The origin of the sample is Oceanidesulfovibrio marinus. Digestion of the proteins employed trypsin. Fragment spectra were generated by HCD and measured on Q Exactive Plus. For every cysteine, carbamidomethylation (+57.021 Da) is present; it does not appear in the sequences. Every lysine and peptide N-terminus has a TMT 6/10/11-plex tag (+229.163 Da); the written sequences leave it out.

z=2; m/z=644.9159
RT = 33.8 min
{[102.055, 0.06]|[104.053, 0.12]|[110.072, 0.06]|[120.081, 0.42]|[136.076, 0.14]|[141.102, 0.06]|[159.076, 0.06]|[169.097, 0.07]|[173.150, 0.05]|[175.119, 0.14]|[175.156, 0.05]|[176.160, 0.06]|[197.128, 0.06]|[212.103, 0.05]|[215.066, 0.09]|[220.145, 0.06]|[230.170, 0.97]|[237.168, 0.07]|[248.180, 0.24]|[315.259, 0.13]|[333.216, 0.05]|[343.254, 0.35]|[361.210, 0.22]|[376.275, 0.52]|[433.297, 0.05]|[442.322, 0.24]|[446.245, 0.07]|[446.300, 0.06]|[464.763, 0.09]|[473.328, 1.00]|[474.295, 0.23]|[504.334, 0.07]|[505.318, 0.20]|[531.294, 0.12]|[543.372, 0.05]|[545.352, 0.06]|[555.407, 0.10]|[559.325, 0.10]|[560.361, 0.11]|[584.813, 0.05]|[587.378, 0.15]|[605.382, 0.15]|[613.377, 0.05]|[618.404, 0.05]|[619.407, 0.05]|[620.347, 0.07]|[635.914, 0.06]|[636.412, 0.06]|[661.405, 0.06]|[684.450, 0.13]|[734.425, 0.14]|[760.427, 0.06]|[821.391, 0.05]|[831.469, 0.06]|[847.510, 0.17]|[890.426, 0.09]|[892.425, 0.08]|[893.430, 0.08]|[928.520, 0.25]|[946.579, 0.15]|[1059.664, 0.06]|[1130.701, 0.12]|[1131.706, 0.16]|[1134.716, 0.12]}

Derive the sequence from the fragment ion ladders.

The precursor at m/z 644.9159, charge 2+, has a neutral mass of 1287.817 Da.

The y series goes from the C-terminus, and its starting value is water plus a proton (19.018):
y1 376.275: +357.257 = K(+229.16)
y2 504.334: +128.059 = Q
y3 605.382: +101.048 = T
y4 734.425: +129.043 = E
y5 847.510: +113.085 = L/I
y6 946.579: +99.069 = V
Difference between MH+ and the last y ion: 342.25 = L/I with the terminal +229.16

For the b series, read from the N-terminus and start from a proton (1.007):
b1 343.254: +342.247 = L/I with the terminal +229.16
b2 442.322: +99.068 = V
b3 555.407: +113.085 = L/I
b4 684.450: +129.043 = E
Taking water and the last b ion from MH+ leaves 586.36 = a gap, not read here

The assignment is LVLETQK, and calculation gives its mass as 1287.817 Da. The masses do not tell L from I, so that choice is not read from the ladders.

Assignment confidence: 0.99
Assignments:
imm(E)	102.055
tag ion	230.170
a1	315.259
b1	343.254
y1	376.275
b2	442.322
y2	504.334
b3	555.407
y3	605.382
prec-H2O²⁺	635.914
prec-H2O²⁺ isotope	636.412
b4	684.450
y4	734.425
y5	847.510
y6	946.579